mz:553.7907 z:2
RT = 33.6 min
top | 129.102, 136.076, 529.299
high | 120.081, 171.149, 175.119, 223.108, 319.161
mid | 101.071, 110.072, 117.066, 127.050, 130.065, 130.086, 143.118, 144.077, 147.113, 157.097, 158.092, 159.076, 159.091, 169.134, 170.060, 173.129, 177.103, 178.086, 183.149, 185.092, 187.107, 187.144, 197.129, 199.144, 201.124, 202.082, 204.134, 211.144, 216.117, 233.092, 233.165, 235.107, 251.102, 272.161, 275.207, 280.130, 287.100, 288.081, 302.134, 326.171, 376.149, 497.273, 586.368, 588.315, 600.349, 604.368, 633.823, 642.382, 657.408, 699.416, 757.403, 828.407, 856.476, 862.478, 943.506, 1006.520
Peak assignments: 147.113 y1 +K, 319.161 y2 +D[Carbamidomethyl], 529.299 y4 +PL, 642.382 y5 +I, 757.403 y6 +D, 856.476 y7 +V, 943.506 y8 +S, 251.102 b2 +YS, 129.102 y1-H2O, 130.086 y1-NH3, 302.134 y2-NH3, 233.092 b2-H2O, 223.108 a2, 326.171 int DIP, 136.076 immonium Y
Likeliest peptide: YSVDIPLD[Carbamidomethyl]K
Certainty: fair
Neutral mass: 1105.567 Da

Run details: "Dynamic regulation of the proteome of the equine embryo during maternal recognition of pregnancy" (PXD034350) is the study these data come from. Source species: Equus caballus. Sample conditions: material: embryo (conceptus). The protease used was trypsin. Spectra were recorded on Q Exactive HF using HCD fragmentation.